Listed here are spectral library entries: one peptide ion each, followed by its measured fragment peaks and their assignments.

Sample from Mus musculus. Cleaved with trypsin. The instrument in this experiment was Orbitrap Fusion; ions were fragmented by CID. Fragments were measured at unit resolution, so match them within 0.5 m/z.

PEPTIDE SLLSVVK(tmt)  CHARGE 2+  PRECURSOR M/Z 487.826
201.28 = 0.03 b2, 288.31 = 0.02, 314.40 = 0.09 b3, 351.34 = 0.05, 365.30 = 0.02, 369.54 = 0.33, 372.06 = 0.55, 375.35 = 0.02, 376.39 = 0.39 y1, 377.46 = 0.07 y1 M+1,
383.35 = 0.04 b4-18, 387.98 = 0.18 y5^2, 392.51 = 0.02, 401.37 = 0.07 b4, 402.43 = 0.03, 441.39 = 0.02, 442.54 = 0.04, 443.44 = 0.03, 449.14 = 0.03, 450.56 = 0.04,
454.30 = 0.05, 455.32 = 0.12, 460.82 = 0.02, 463.35 = 0.04, 464.42 = 0.18, 465.43 = 0.06, 466.48 = 0.03, 468.33 = 0.02, 469.31 = 0.09, 470.27 = 0.10,
471.25 = 0.06, 472.38 = 0.06 a5, 473.37 = 0.05, 474.41 = 0.05, 475.42 = 1.00 y2, 476.42 = 0.22 y2 M+1, 478.88 = 0.32 prec-18^2, 482.19 = 0.07, 498.84 = 0.05, 499.78 = 0.06,
500.42 = 0.26 b5, 501.36 = 0.06 b5 M+1, 503.40 = 0.02, 530.37 = 0.02, 531.41 = 0.02, 532.47 = 0.03, 542.73 = 0.11, 543.94 = 0.02, 563.62 = 0.02, 574.42 = 0.08 y3,
575.48 = 0.03 y3 M+1, 581.45 = 0.06 b6-18, 582.46 = 0.02, 583.40 = 0.03, 584.38 = 0.02, 587.37 = 0.02, 599.44 = 0.19 b6, 600.49 = 0.04 b6 M+1, 661.47 = 0.12 y4, 662.51 = 0.03 y4 M+1,
686.24 = 0.02, 720.39 = 0.18, 721.39 = 0.04, 774.52 = 0.03 y5
Match probability: 0.95

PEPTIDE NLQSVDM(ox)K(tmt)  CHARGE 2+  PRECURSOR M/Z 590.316
200.37 = 0.06, 228.33 = 0.07, 321.32 = 0.02, 339.31 = 0.05 b3-17, 356.29 = 0.24 b3, 357.24 = 0.05 b3 M+1, 376.51 = 0.30, 396.43 = 0.07, 414.48 = 0.03, 425.36 = 0.04,
426.27 = 0.03, 443.38 = 0.12, 444.65 = 0.04, 459.49 = 0.05, 468.20 = 0.29, 476.38 = 0.06, 477.01 = 0.79 y6^2, 478.09 = 0.03, 496.37 = 0.03, 507.31 = 0.13,
508.59 = 0.04, 514.35 = 0.03, 523.41 = 0.21 y2, 524.41 = 0.45 y7-18^2 or b5-18, 525.70 = 0.19, 529.65 = 0.07, 533.56 = 0.15 y7^2, 537.44 = 0.06, 538.42 = 0.07, 542.30 = 0.19 b5,
543.37 = 0.03 b5 M+1, 545.10 = 0.03, 546.33 = 0.05, 549.60 = 0.04, 558.57 = 0.29, 560.37 = 0.03, 564.37 = 0.10, 568.90 = 0.03, 569.77 = 0.02, 572.73 = 0.41,
574.43 = 0.04, 575.48 = 0.03, 578.13 = 0.07, 581.46 = 0.74 prec-18^2, 582.82 = 0.05, 620.42 = 0.03 y3-18, 637.20 = 0.04, 638.33 = 1.00 y3, 639.44 = 0.27 y3 M+1, 657.29 = 0.09 b6,
658.30 = 0.04 b6 M+1, 737.40 = 0.21 y4, 738.52 = 0.08 y4 M+1, 786.28 = 0.03 b7-18, 787.30 = 0.04 b7-17, 804.39 = 0.07 b7, 805.53 = 0.03 b7 M+1, 806.41 = 0.03 y5-18, 824.42 = 0.68 y5, 825.51 = 0.24 y5 M+1,
870.43 = 0.05, 935.40 = 0.02, 952.45 = 0.10 y6, 953.45 = 0.06 y6 M+1
Match probability: 0.99

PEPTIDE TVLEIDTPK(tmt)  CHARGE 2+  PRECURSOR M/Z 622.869
201.30 = 0.02 b2, 243.36 = 0.02, 314.38 = 0.03 b3, 356.55 = 0.03, 376.44 = 0.05 y1, 415.35 = 0.02, 425.37 = 0.04 b4-18, 426.54 = 0.02, 443.36 = 0.16 b4, 444.38 = 0.03 b4 M+1,
463.45 = 0.02, 466.55 = 0.02, 472.37 = 0.02, 473.45 = 0.90 y2, 474.46 = 0.13 y2 M+1, 505.40 = 0.02, 513.96 = 0.10 y7-18^2, 523.05 = 0.28 y7^2, 528.42 = 0.04 a5, 538.39 = 0.09 b5-18,
539.48 = 0.03 b5-18 M+1, 556.44 = 0.20 b5 or y3-18, 557.57 = 0.08, 572.25 = 0.03, 573.33 = 0.02, 574.42 = 0.22 y3, 575.44 = 0.05 y3 M+1, 582.51 = 0.04, 587.05 = 0.02, 590.53 = 0.03,
591.57 = 0.08, 595.97 = 0.02, 600.98 = 0.02, 601.81 = 0.02, 602.56 = 0.02, 604.35 = 0.05, 605.54 = 0.08, 610.90 = 0.04, 611.86 = 0.03, 613.10 = 0.02,
614.11 = 1.00 prec-18^2, 615.46 = 0.03, 634.16 = 0.05, 653.33 = 0.02, 659.31 = 0.05, 671.37 = 0.17 b6, 672.42 = 0.05, 687.36 = 0.03, 689.39 = 0.44 y4, 690.48 = 0.11 y4 M+1,
716.04 = 0.07, 736.45 = 0.03, 737.51 = 0.02, 744.30 = 0.02, 754.41 = 0.13 b7-18, 755.45 = 0.04 b7-18 M+1, 771.69 = 0.02, 772.45 = 0.41 b7, 773.42 = 0.12 b7 M+1, 802.44 = 0.17 y5,
803.53 = 0.04 y5 M+1, 931.49 = 0.07 y6, 932.61 = 0.03 y6 M+1, 1044.51 = 0.02
Match probability: 0.99

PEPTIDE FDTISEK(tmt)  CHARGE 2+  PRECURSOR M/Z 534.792
187.30 = 0.02, 215.32 = 0.02, 217.25 = 0.02, 235.36 = 0.02, 263.23 = 0.05 b2, 346.32 = 0.06 b3-18, 364.34 = 0.15 b3, 365.27 = 0.02 b3 M+1, 375.34 = 0.02, 376.42 = 0.36 y1,
377.36 = 0.06 y1 M+1, 395.00 = 0.13 y5-18^2, 404.00 = 0.13 y5^2, 413.50 = 0.05, 415.40 = 0.05, 416.49 = 0.11, 417.59 = 0.02, 418.43 = 0.07, 425.37 = 0.02, 431.33 = 0.09,
432.26 = 0.04, 433.28 = 0.04, 445.30 = 0.02, 449.36 = 0.13 a4, 450.40 = 0.02, 458.68 = 0.02, 459.29 = 0.29 b4-18, 460.29 = 0.09 b4-18 M+1, 477.31 = 0.24 b4, 478.31 = 0.07 b4 M+1,
481.20 = 0.02, 482.40 = 0.02, 499.68 = 0.02, 501.41 = 0.02, 502.63 = 0.05, 504.07 = 0.02, 505.35 = 0.28 y2, 506.37 = 0.06 y2 M+1, 507.64 = 0.03, 512.91 = 0.02,
517.15 = 0.09, 518.40 = 0.02, 525.06 = 0.03, 526.01 = 0.84 prec-18^2, 528.29 = 0.02, 546.39 = 0.07 b5-18, 547.38 = 0.02 b5-18 M+1, 564.30 = 0.07 b5, 565.26 = 0.02 b5 M+1, 574.32 = 0.03 y3-18,
588.31 = 0.02, 591.29 = 0.03, 592.31 = 1.00 y3, 593.35 = 0.25 y3 M+1, 657.25 = 0.04, 658.31 = 0.02, 675.35 = 0.08 b6-18, 676.41 = 0.03 b6-18 M+1, 693.34 = 0.10 b6, 694.36 = 0.03 b6 M+1,
705.32 = 0.12 y4, 706.40 = 0.04 y4 M+1, 806.44 = 0.07 y5, 807.42 = 0.02 y5 M+1
Match probability: 0.98